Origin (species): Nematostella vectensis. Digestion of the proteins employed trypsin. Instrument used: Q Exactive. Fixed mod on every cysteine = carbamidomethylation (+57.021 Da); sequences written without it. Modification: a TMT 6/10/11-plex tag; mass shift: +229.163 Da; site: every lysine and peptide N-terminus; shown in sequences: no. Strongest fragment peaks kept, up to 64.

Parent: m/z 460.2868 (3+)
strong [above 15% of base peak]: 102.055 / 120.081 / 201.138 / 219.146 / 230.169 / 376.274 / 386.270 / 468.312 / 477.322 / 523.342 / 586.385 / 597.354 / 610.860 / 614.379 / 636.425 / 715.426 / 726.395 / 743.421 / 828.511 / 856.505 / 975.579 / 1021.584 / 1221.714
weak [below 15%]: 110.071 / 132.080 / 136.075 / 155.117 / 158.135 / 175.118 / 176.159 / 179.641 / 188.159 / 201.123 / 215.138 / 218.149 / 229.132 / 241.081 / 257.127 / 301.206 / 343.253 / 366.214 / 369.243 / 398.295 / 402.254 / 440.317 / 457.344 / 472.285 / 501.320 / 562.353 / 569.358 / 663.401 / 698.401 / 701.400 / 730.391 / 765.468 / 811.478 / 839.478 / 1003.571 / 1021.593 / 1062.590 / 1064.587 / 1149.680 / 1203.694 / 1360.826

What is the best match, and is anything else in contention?
RVEELFK
Confidence: 98%
Runners-up: none

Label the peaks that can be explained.
y1: 376.274
y2: 523.342
y3: 636.425
y4: 765.468
b1: 386.270
b3: 614.379
b4: 743.421
b5: 856.505
b6: 1003.571
b2-NH3: 468.312
b3-NH3: 597.354
b4-NH3: 726.395
b5-NH3: 839.478
a2: 457.344
a3: 586.385
a4: 715.426
a5: 828.511
a6: 975.579
immonium E: 102.055
immonium F: 120.081
tag ion: 230.169

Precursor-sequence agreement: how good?
Error 0.0 ppm vs. calculated m/z 460.2868.

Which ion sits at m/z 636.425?
The peak at m/z 636.425 belongs to y3, i.e. the last 3 residues (LFK), charge 1+.

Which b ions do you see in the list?
b1, b3, b4, b5 and b6.

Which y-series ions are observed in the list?
y1, y2, y3 and y4.